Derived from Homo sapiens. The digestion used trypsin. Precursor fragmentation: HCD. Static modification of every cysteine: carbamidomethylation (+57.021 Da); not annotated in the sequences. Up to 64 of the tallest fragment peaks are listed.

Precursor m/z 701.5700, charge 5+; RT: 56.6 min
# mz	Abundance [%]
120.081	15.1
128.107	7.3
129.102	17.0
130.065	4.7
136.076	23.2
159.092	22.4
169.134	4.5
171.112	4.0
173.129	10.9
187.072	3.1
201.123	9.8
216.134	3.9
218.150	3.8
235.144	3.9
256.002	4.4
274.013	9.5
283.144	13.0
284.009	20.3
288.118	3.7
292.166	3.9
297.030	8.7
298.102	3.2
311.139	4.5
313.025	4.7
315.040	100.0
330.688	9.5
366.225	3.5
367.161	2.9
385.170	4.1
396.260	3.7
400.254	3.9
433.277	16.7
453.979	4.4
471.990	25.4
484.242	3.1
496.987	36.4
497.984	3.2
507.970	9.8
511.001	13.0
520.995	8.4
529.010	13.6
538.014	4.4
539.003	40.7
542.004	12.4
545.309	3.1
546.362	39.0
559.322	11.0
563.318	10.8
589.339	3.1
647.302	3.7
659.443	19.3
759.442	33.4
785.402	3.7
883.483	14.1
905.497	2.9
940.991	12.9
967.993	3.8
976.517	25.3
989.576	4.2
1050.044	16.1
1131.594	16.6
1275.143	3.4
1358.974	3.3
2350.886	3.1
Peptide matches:
#1 VTYKAPVPTGEVYFADSFDRGTLSGWILSKAK - 0.90
Chemical formula: C163H247N39O47
Theoretical neutral mass: 3502.8137 Da
Mass error: -0.0 ppm
Share of listed intensity explained: 50%
Species: Homo sapiens
Neutral mass: 3502.814 Da
Residues the ladder does not order: V1-T2, Y3-A5, P8-V12, S17-L23, S24-W26, S29-K30, A31-K32
Ions assigned:
120.081	F immonium
129.102	y1-H2O
136.076	Y immonium
159.092	W immonium
173.129	a2
187.072	internal GE
201.123	b2
216.134	internal SK
218.150	y2
283.144	internal YF-CO
288.118	internal TGE
292.166	internal YK
311.139	internal YF
330.688	b6++
385.170	internal PTGE
396.260	internal KAPV
400.254	internal LSKA
433.277	y4
484.242	internal PTGEV
545.309	b5-H2O
546.362	y5
563.318	b5
647.302	internal PTGEVY
659.443	y6
759.442	b7
883.483	y16++
940.991	y17++
967.993	y18-NH3++
976.517	y18++
989.576	y9
1050.044	y19++
1131.594	y20++